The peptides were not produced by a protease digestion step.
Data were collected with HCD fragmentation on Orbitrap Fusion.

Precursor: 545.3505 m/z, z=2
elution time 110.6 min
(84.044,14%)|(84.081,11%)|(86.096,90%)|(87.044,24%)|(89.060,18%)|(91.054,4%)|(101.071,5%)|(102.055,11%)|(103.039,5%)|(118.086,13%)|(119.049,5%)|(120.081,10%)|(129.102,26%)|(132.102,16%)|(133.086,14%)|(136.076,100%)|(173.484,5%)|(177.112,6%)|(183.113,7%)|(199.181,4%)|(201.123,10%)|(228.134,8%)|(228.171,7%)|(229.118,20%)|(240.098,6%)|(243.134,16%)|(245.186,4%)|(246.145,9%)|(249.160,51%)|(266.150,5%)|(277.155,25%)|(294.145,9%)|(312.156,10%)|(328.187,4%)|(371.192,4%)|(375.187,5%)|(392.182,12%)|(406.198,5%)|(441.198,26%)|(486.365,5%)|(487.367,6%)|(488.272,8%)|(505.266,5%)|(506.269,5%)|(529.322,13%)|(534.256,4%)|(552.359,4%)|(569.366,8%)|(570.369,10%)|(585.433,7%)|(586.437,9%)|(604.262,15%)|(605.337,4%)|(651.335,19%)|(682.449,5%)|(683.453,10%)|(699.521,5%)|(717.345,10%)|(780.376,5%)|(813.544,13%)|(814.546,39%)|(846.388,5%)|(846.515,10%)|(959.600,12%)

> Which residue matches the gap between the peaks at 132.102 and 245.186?
For a gap of 113.084, the match is leucine or isoleucine (L/I), with residue mass 113.084.

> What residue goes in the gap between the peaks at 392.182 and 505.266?
A gap of 113.084 fits leucine or isoleucine (L/I), residue mass 113.084.

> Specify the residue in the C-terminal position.
Leucine or isoleucine (L/I).

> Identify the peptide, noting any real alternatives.
YLDIVKLLL
Confidence: 99%

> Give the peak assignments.
136.076,immonium Y
86.096,immonium L/I
249.160,a(2)
277.155,b(2)
132.102,y(1)
813.544,y(7)
392.182,b(3)
84.081,immonium K-NH3
585.433,y(5)
486.365,y(4)
505.266,b(4)
245.186,y(2)
328.187,internal-DIV

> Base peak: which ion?
m/z 136.076 is immonium Y: the immonium ion of tyrosine.

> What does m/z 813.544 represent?
The signal at m/z 813.544 corresponds to y(7), namely the last 7 residues (DIVKLLL), charge 1+.